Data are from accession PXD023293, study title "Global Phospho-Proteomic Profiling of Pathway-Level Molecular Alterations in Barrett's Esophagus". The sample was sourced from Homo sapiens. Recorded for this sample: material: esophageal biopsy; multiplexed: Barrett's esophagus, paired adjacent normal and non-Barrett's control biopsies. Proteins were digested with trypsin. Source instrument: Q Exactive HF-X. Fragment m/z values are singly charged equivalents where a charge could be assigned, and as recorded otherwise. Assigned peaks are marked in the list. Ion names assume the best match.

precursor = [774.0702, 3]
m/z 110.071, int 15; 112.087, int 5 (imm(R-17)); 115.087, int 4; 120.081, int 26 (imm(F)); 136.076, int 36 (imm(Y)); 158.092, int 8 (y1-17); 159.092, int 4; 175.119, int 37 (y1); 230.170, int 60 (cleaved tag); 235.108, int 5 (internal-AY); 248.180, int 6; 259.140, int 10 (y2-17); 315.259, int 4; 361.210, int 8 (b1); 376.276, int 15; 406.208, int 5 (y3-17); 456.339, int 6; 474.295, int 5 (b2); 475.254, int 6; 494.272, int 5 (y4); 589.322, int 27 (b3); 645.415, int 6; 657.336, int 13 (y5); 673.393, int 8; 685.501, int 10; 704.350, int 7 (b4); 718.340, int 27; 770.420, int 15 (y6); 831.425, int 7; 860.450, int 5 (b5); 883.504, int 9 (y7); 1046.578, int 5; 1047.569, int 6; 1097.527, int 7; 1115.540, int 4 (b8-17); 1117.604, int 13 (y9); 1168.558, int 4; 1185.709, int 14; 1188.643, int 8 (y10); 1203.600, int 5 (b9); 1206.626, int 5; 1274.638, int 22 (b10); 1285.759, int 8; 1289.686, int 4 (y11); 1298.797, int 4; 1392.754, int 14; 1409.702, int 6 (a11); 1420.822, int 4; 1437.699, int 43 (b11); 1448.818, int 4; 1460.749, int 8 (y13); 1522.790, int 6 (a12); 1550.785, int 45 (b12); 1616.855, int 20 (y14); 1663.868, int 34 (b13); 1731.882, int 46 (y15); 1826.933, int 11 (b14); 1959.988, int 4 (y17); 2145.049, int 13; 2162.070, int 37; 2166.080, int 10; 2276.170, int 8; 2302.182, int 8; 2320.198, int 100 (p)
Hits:
1) [+229.1629]-MLDDRGNTAAYLLYAFTR [secure]
Formula: C101[13C]4H163N26[15N]O30S
Mass error: +0.1 ppm
Intensity explained: 71%
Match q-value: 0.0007
Protein match: Arginine--tRNA ligase, cytoplasmic (RARS1, P54136)
Residues: 523-540
Neutral mass: 2319.189 Da